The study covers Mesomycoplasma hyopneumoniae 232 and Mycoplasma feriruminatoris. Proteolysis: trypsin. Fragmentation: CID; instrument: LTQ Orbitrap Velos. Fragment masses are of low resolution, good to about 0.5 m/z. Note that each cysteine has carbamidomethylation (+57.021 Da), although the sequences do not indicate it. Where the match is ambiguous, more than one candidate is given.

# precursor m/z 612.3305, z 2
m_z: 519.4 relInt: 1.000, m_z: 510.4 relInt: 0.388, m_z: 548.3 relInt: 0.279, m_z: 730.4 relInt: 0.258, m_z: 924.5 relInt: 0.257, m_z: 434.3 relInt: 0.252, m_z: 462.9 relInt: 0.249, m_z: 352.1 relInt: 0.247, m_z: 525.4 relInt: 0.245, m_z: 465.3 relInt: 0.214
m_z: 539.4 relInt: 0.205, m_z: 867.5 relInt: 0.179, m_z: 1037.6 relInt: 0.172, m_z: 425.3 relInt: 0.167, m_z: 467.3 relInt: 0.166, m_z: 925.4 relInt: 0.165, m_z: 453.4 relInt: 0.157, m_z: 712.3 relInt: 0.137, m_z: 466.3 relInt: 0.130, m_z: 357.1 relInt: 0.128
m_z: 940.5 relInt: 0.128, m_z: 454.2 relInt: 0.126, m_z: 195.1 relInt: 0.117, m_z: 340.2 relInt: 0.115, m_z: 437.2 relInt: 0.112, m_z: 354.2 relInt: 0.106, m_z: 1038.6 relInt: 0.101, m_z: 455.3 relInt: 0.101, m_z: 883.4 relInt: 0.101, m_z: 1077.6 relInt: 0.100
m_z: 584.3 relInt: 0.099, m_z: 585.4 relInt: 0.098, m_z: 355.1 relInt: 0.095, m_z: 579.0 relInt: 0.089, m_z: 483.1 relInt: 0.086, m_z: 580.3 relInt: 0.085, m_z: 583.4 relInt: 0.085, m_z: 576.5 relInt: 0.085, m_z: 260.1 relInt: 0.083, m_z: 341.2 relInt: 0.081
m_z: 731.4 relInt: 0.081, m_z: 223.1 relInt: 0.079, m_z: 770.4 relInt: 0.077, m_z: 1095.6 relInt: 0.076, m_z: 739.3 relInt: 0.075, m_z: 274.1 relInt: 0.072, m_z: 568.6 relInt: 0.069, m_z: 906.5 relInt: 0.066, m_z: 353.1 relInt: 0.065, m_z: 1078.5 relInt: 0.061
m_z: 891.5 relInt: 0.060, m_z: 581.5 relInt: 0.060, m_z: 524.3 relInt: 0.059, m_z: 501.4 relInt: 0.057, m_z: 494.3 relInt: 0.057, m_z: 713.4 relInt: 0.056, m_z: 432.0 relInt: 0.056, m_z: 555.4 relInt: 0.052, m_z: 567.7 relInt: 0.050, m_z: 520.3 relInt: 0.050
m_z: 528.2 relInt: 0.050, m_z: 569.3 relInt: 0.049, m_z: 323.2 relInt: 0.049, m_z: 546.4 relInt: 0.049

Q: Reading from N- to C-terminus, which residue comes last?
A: Lysine, K.

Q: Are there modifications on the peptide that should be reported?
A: No.

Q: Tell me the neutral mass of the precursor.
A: Result 1222.646 Da; calc: (m/z − 1.00728) × 2.

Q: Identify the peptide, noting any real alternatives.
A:
- SVLGHEFLGHK [0.99]

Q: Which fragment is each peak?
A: [(341.2, "y3"), (454.2, "y4"), (730.4, "y6"), (867.5, "y7"), (434.3, "y7++"), (924.5, "y8"), (462.9, "y8++"), (1037.6, "y9"), (519.4, "y9++"), (357.1, "b4"), (494.3, "b5"), (770.4, "b7"), (883.4, "b8"), (940.5, "b9"), (1077.6, "b10"), (323.2, "y3-H2O"), (437.2, "y4-NH3"), (583.4, "y5-H2O"), (584.3, "y5-NH3"), (906.5, "y8-H2O"), (510.4, "y9-H2O++"), (731.4, "y6 isotope"), (925.4, "y8 isotope"), (1038.6, "y9 isotope"), (1078.5, "b10 isotope")]